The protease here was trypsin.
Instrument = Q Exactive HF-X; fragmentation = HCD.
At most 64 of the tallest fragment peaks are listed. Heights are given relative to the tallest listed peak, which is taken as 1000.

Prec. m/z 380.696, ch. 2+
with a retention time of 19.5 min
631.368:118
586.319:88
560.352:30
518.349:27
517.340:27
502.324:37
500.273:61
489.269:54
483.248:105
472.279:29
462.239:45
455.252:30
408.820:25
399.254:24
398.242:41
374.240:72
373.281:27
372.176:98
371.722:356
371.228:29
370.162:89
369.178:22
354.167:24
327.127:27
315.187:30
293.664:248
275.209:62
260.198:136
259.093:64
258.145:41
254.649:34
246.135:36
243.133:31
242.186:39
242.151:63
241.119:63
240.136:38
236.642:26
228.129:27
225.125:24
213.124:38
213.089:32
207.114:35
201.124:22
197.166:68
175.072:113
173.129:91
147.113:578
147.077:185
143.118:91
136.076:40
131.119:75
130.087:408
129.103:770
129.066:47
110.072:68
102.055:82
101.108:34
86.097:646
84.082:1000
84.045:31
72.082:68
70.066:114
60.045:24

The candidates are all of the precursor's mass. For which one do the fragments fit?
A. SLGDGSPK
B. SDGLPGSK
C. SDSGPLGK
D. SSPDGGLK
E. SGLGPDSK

The answer is D. Count the b and y ions that match: 3 for A, 1 for B, 1 for C, 7 for D and 2 for E.

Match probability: 98%
Explained peaks:
147.113,y1
260.198,y2
374.240,y4
489.269,y5
586.319,y6
293.664,y6(2+)
175.072,b2
129.103,y1-H2O
130.087,y1-NH3
242.186,y2-H2O
60.045,a1
147.077,a2
70.066,immonium P
84.082,immonium K-NH3
86.097,immonium L/I
101.108,immonium K